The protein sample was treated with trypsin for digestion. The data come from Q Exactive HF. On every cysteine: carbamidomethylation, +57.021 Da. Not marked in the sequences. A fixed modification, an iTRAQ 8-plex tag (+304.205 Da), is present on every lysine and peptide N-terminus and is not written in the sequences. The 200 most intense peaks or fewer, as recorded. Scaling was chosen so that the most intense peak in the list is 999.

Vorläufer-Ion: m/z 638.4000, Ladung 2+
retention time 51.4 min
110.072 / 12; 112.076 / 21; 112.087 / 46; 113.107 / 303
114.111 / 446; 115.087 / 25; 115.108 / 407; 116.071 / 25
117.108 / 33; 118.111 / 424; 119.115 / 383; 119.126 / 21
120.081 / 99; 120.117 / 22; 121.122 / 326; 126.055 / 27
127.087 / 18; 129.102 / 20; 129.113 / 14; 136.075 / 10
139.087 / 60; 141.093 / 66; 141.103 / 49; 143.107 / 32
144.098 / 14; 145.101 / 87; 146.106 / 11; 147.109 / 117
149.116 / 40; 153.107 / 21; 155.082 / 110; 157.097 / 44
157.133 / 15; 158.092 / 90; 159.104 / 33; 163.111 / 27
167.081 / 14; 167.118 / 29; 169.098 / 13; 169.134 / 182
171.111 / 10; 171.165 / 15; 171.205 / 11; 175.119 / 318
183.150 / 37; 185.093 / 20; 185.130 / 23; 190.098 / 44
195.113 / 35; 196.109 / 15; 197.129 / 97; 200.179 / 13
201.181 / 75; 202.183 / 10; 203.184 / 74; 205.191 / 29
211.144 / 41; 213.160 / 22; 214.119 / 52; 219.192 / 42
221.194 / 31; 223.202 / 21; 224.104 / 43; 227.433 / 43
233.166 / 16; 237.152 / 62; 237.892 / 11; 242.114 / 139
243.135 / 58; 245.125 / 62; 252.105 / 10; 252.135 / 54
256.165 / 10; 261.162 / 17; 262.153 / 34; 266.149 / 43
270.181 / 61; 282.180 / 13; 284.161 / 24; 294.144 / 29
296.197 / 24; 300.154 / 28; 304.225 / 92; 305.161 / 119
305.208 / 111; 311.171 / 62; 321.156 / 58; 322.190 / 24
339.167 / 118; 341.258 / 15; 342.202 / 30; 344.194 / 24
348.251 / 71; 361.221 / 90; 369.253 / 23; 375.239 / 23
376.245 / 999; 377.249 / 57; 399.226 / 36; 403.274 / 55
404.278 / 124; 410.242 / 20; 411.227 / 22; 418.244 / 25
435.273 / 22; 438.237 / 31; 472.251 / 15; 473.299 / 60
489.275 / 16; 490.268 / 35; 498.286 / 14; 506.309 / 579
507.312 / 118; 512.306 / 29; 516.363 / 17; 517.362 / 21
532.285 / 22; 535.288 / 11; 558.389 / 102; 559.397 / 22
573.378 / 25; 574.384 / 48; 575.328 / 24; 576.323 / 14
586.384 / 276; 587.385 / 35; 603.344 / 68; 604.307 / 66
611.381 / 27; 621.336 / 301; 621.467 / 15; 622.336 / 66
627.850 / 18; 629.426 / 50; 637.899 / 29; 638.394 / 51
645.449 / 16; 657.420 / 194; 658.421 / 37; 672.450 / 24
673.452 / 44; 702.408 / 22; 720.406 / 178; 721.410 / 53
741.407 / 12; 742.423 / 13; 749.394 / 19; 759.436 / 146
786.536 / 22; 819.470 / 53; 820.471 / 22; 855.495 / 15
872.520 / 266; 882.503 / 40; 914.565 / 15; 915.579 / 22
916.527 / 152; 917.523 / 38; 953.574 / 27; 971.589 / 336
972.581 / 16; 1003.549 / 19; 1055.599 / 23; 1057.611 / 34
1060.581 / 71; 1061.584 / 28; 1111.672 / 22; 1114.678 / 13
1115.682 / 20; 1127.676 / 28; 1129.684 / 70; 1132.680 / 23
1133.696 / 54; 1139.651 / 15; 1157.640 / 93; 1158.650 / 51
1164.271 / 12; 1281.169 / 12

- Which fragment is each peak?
  - 112.087: imm(R-NH3)
- 113.107: reporter ion
- 114.111: reporter ion
- 115.108: reporter ion
- 117.108: reporter ion
- 118.111: reporter ion
- 119.115: reporter ion
- 120.117: reporter ion
- 121.122: reporter ion
- 129.113: imm(R)
- 158.092: y1-NH3
- 175.119: y1
- 245.125: y2-NH3
- 262.153: y2
- 344.194: y3-NH3
- 361.221: y3
- 404.278: b1
- 472.251: y4-H2O
- 490.268: y4
- 517.362: b2
- 574.384: b3
- 603.344: y5
- 673.452: b4
- 702.408: y6
- 759.436: y7
- 786.536: b5
- 855.495: y8-NH3
- 872.520: y8
- 915.579: b6

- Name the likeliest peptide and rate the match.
  VLGVLEVSR
How sure: secure, 99%

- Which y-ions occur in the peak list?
  y1, y2, y3, y4, y5, y6, y7 and y8.

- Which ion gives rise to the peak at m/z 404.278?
  m/z 404.278 is b1: the first residue (V), charge 1+.

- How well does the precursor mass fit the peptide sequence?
  Calculation gives m/z 638.4005, hence an error of -0.8 ppm.

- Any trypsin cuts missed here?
  It has none.